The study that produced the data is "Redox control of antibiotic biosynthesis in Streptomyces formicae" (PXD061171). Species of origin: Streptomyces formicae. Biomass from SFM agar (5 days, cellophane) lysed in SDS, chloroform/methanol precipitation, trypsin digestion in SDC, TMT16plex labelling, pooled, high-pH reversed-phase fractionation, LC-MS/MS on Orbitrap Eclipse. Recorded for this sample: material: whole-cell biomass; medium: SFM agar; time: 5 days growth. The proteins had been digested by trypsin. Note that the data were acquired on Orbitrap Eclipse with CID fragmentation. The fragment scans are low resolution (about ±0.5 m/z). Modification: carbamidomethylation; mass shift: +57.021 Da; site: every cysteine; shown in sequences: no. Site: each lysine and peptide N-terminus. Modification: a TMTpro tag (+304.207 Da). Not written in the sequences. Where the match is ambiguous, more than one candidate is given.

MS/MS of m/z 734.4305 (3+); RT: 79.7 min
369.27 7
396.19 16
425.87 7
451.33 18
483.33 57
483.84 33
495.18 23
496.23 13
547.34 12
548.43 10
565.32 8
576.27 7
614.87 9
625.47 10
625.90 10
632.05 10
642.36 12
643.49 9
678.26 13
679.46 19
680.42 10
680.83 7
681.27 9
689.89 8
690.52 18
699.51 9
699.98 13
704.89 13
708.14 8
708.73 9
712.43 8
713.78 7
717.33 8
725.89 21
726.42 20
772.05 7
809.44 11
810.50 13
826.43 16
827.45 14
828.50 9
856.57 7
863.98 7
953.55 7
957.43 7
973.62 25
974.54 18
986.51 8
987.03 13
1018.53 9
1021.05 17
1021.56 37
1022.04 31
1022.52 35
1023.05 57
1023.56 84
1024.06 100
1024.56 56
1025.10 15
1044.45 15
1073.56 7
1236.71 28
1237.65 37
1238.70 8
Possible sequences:
- KIDAGGVEYLATSLR: highly likely
PTMs: only the fixed ones
Formula: C86[13C]14H167N21[15N]4O29
Precursor mass error: -0.7 ppm
Intensity explained: 14%
Backbone bonds with an ion: 8 of 14
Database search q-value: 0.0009
Protein's organism: Streptomyces formicae
Order not shown by the fragments: A4-V7, Y9-L10, T12-S13, L14-R15
Annotation: 369.27 (b1++); 425.87 (b2++); 483.33 (b3++); 547.34 (y5+); 625.47 (b7++); 642.36 (y6-H2O+); 680.83 (b8-H2O++); 689.89 (b8++); 863.98 (b11++); 957.43 (b13++); 1236.71 (y12+)